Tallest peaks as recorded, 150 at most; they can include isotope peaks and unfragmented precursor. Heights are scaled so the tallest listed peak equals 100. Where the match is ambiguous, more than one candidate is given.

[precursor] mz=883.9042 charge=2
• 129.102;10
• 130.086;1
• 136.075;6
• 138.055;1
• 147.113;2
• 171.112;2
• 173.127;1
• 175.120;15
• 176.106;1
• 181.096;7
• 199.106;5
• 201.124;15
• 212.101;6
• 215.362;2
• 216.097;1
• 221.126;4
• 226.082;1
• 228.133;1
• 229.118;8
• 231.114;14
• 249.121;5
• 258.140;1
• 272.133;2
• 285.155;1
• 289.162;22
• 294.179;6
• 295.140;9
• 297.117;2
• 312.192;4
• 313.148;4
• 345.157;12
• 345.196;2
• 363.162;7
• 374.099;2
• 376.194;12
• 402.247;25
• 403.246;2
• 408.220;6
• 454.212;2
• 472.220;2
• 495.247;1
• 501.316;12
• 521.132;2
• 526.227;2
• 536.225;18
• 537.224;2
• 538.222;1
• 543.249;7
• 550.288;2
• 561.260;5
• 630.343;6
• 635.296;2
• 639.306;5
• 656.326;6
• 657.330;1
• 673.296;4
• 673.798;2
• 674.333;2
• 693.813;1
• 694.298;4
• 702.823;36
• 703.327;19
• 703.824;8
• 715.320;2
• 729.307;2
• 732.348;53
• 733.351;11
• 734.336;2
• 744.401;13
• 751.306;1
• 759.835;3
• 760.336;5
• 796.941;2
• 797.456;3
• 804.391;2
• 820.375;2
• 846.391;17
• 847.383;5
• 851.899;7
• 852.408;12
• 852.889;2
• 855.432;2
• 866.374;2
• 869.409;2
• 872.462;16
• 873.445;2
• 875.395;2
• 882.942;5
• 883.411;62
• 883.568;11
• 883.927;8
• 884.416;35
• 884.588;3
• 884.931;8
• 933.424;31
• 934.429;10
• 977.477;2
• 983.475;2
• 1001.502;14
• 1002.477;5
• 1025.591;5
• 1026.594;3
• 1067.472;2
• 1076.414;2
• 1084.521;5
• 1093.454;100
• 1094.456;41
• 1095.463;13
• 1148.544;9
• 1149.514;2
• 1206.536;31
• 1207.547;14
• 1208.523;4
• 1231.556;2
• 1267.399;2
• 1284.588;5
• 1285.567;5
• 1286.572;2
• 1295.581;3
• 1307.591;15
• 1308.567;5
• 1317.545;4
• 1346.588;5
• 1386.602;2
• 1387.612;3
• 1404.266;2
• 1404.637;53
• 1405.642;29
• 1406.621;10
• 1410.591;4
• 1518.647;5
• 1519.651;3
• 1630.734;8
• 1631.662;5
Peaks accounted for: y1 +R at 175.120 | y2 +N at 289.162 | y3 +S at 376.194 | y4 +C(cam) at 536.225 | y5 +V at 635.296 | y6 +P at 732.348 | y7 +N at 846.391 | y8 +S at 933.424 | y9 +C(cam) at 1093.454 | y10 +I at 1206.536 | y11 +T at 1307.591 | y12 +P at 1404.637 | y12²⁺ at 702.823 | b2 +FT at 249.121 | b3 +N at 363.162 | y2-NH3 at 272.133 | y6-NH3 at 715.320 | y12-NH3 at 1387.612 | y12-H2O²⁺ at 693.813 | b2-H2O at 231.114 | b3-H2O at 345.157 | a2 at 221.126 | p-NH3²⁺ at 875.395 | internal PT-CO at 171.112 | internal PT-H2O at 181.096 | internal PT at 199.106 | internal NP at 212.101 | internal TN at 216.097 | internal TNP-H2O at 295.140 | internal PTI at 312.192 | internal TNP at 313.148 | internal PTIC(cam) at 472.220 | internal PTIC(cam)SN at 673.296 | y4 iso1 at 537.224 | y12²⁺ iso1 at 703.327 | y12²⁺ iso2 at 703.824 | y6 iso1 at 733.351 | y8 iso1 at 934.429 | y9 iso1 at 1094.456 | y9 iso2 at 1095.463 | y10 iso1 at 1207.547 | y12 iso1 at 1405.642
Proposed sequence: FTNPTIC(cam)SNPVC(cam)SNR (very strong)
Mods: carbamidomethylation on C7 and carbamidomethylation on C12; Molecular formula: C72H115N23O25S2; Calculated monoisotopic mass: 1765.7876 Da; Precursor mass error: +3.5 ppm; Share of listed intensity explained: 56%; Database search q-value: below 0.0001; Protein: DNA replication licensing factor MCM6 (A0A7M7GD68); Position in protein: 168-182; Protein's organism: Nasonia vitripennis; Measured neutral mass: 1765.794 Da; Order not fixed by the main ion series: F1-T2
Probable second peptide in the scan: DLEDM(ox)M(ox)EQNEVLNR, 2+, precursor 884.38. Ions: b2 at 229.118 | y3 at 402.247 | y4 at 501.316 | y6 at 744.401 | y7 at 872.462 | y8 at 1001.502 | y9 at 1148.544 | y10 at 1295.581

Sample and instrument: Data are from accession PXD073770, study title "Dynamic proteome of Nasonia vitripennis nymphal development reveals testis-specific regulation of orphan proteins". Source organism: Nasonia vitripennis. The enzyme used for digestion was trypsin. Recorded on Q Exactive HF.